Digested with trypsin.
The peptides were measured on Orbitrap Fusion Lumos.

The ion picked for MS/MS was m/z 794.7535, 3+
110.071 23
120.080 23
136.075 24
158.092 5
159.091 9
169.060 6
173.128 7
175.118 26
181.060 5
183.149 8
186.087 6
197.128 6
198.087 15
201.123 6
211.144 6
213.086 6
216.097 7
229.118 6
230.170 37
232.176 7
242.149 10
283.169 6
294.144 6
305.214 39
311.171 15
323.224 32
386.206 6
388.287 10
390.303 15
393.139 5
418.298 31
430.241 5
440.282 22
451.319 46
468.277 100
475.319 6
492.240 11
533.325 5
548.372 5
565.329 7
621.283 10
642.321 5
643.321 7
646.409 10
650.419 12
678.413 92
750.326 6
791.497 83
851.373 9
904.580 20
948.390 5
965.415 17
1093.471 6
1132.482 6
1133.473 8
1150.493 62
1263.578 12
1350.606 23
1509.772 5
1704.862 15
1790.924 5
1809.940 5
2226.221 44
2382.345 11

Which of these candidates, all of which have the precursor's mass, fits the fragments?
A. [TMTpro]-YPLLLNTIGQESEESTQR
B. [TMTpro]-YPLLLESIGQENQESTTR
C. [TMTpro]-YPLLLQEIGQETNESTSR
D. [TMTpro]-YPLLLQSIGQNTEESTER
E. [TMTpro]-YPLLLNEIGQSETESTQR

D fits best. Matched b and y ions per candidate: 11 for A, 7 for B, 8 for C, 15 for D and 7 for E.

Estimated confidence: very high, 99%
Peaks accounted for:
m/z 136.075: imm. Y
m/z 158.092: y1-NH3
m/z 173.128: internal-SI-CO
m/z 175.118: y1
m/z 183.149: internal-PL-CO
m/z 186.087: internal-GQ
m/z 198.087: internal-QS-H2O
m/z 201.123: internal-SI
m/z 211.144: internal-PL
m/z 216.097: internal-QS
m/z 242.149: internal-LQ
m/z 305.214: cleaved tag
m/z 386.206: internal-QSIG
m/z 440.282: a1
m/z 468.277: b1
m/z 492.240: y4
m/z 565.329: b2
m/z 621.283: y5
m/z 650.419: a3
m/z 678.413: b3
m/z 750.326: y6
m/z 791.497: b4
m/z 851.373: y7
m/z 904.580: b5
m/z 948.390: y8-NH3
m/z 965.415: y8
m/z 1093.471: y9
m/z 1132.482: y10-H2O
m/z 1133.473: y10-NH3
m/z 1150.493: y10
m/z 1263.578: y11
m/z 1350.606: y12